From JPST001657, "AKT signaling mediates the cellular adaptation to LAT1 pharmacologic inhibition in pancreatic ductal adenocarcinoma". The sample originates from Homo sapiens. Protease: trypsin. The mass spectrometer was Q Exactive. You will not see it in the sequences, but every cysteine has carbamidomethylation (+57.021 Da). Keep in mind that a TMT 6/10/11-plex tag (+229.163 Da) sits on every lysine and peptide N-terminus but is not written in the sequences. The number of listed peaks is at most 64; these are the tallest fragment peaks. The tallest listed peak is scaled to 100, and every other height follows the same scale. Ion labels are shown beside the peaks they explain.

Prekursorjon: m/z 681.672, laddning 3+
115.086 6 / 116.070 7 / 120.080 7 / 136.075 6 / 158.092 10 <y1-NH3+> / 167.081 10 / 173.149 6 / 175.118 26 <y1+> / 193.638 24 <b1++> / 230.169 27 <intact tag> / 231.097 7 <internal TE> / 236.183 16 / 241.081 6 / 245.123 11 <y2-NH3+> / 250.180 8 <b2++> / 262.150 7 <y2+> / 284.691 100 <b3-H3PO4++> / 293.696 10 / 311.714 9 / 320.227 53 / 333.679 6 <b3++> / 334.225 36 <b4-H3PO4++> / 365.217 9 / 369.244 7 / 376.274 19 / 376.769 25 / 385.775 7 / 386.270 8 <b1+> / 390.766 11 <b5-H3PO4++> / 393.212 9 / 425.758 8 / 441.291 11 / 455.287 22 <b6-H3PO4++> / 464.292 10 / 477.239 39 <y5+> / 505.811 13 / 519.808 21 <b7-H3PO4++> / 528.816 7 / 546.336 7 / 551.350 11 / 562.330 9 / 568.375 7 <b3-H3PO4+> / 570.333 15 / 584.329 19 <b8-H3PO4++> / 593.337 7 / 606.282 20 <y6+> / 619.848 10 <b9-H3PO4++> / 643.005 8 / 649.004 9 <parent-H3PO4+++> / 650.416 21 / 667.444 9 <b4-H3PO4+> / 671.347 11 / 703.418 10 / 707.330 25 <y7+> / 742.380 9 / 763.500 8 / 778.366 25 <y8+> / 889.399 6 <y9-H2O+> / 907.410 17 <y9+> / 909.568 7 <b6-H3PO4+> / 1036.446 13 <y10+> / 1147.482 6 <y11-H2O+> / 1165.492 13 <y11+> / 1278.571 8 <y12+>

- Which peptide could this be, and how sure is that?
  {"RLS[+79.9663]VLEEEATEGGTSR": "99%"}

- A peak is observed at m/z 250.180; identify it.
  The signal at m/z 250.180 is annotated b2++: the first 2 residues (RL), charge 2+.

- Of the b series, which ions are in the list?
  b1, b2 and b3.